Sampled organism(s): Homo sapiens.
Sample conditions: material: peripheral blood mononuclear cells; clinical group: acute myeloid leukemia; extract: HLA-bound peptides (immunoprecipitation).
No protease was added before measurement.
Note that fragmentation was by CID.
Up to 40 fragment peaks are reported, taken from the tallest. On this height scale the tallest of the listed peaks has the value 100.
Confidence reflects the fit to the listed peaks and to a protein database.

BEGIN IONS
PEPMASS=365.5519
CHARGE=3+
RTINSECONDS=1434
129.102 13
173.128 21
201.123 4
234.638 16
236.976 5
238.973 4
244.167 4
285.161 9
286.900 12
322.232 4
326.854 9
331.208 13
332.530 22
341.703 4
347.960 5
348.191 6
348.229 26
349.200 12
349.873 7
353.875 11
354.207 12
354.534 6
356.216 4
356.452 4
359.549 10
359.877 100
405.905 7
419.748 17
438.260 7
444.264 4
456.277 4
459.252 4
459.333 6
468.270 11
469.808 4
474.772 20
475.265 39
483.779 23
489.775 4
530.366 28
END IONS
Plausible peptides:
1. KQGVLTHGRV - confident, 99%
Molecular formula: C47H83N17O13; Error: -1.6 ppm; From protein: Small ribosomal subunit protein eS6 (RPS6, P62753); Residues: 64-73; Species: Homo sapiens; Measured neutral mass: 1093.634 Da
Fragment ions: 359.877 is precursor-NH3 3+, 475.265 is y9-NH3 2+, 483.779 is y9 2+, 474.772 is y9-H2O 2+, 419.748 is y8 2+, 234.638 is y4 2+, 331.208 is y3, 468.270 is y4, 359.549 is precursor-H2O 3+, 285.161 is y5 2+, 341.703 is y6 2+